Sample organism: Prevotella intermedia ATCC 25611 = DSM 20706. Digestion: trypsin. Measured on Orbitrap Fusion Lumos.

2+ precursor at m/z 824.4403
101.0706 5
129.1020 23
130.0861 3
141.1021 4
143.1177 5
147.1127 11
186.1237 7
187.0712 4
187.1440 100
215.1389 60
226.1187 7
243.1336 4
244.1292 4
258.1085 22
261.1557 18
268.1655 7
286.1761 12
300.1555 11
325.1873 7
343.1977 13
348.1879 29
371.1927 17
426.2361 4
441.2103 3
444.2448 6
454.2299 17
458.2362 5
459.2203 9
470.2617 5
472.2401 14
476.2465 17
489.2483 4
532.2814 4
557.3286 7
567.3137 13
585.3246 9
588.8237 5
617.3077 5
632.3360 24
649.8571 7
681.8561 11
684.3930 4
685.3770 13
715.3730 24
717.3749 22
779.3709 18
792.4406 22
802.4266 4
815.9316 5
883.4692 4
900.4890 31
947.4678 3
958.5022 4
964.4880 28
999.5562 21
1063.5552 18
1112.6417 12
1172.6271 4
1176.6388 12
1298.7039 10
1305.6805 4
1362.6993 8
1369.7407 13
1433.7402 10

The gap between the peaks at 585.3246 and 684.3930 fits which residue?
The gap comes to 99.0684. The residue that fits is valine (V), residue mass 99.0684.

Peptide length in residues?
Its length is 15 residues.

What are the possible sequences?
TLAGELVK[Carbamidomethyl]M[Oxidation]GVQSNK (prob. 0.90)

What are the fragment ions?
147.1127 y1 | 261.1557 y2 | 348.1879 y3 | 476.2465 y4 | 632.3360 y6 | 779.3709 y7 | 964.4880 y8 | 1063.5552 y9 | 532.2814 y9++ | 1176.6388 y10 | 588.8237 y10++ | 1305.6805 y11 | 1362.6993 y12 | 681.8561 y12++ | 1433.7402 y13 | 717.3749 y13++ | 215.1389 b2 | 286.1761 b3 | 343.1977 b4 | 472.2401 b5 | 585.3246 b6 | 684.3930 b7 | 1172.6271 b11 | 129.1020 y1-H2O | 130.0861 y1-NH3 | 244.1292 y2-NH3 | 458.2362 y4-H2O | 459.2203 y4-NH3 | 715.3730 y7-CH4SO | 900.4890 y8-CH4SO | 947.4678 y8-NH3 | 999.5562 y9-CH4SO | 1112.6417 y10-CH4SO | 1298.7039 y12-CH4SO | 649.8571 y12-CH4SO++ | 1369.7407 y13-CH4SO | 685.3770 y13-CH4SO++ | 268.1655 b3-H2O | 325.1873 b4-H2O | 454.2299 b5-H2O | 567.3137 b6-H2O | 187.1440 a2 | 444.2448 a5 | 557.3286 a6 | 792.4406 precursor-CH4SO++ | 815.9316 precursor-NH3++ | 187.0712 internal GE | 243.1336 internal EL | 258.1085 internal AGE | 300.1555 internal GEL | 371.1927 internal LAGE | 489.2483 internal VK[Carbamidomethyl]M[Oxidation]G | 101.0706 imm Q

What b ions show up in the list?
b2, b3, b4, b5, b6, b7 and b11.

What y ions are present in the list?
y1, y2, y3, y4, y6, y7, y8, y9, y10, y11, y12 and y13.